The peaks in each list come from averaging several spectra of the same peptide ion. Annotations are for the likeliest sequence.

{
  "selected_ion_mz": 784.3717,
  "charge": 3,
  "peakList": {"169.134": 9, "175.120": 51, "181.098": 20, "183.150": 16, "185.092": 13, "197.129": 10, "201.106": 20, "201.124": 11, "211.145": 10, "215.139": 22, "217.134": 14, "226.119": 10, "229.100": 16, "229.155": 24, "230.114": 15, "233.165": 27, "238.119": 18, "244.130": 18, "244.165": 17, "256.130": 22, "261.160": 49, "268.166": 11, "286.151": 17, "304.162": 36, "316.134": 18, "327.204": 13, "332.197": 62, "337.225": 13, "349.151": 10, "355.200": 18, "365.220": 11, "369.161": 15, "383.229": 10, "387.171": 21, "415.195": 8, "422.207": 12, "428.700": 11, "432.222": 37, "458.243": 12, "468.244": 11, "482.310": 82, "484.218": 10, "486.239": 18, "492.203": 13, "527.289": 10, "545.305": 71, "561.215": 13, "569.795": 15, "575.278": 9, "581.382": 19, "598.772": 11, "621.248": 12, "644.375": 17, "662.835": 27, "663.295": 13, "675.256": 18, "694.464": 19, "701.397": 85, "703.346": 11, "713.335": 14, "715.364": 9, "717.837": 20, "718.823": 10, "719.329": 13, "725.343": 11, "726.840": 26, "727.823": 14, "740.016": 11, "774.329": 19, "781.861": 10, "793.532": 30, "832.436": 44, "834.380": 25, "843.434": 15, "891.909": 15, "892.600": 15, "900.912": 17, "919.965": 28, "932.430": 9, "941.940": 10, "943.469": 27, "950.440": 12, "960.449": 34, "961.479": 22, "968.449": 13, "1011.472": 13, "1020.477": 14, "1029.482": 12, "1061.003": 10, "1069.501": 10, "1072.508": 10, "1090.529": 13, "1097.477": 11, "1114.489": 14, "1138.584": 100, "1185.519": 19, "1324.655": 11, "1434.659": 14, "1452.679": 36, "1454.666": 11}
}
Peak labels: 175.120 = y1 +R; 304.162 = y2 +E; 432.222 = y3 +Q; 545.305 = y4 +L; 644.375 = y5 +V; 701.397 = y6 +G; 832.436 = y7 +M; 961.479 = y8 +E; 1090.529 = y9 +E; 229.100 = b2 +MP; 316.134 = b3 +S; 387.171 = b4 +A; 486.239 = b5 +V; 286.151 = y2-H2O; 415.195 = y3-NH3; 527.289 = y4-H2O; 943.469 = y8-H2O; 1072.508 = y9-H2O; 369.161 = b4-H2O; 201.106 = a2; 458.243 = a5; 238.119 = internal PSA-H2O; 256.130 = internal PSA; 355.200 = internal PSAV; 383.229 = internal PTLA
Candidate: MPSAVGY[Nitro]QPTLAEEMGVLQER - secure
Intensity explained: 32%
Bonds covered: 13 of 20
Residues whose order the peaks leave open: M1-P2, G6-A12

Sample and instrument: Source species: Escherichia coli. The fragmentation method was HCD.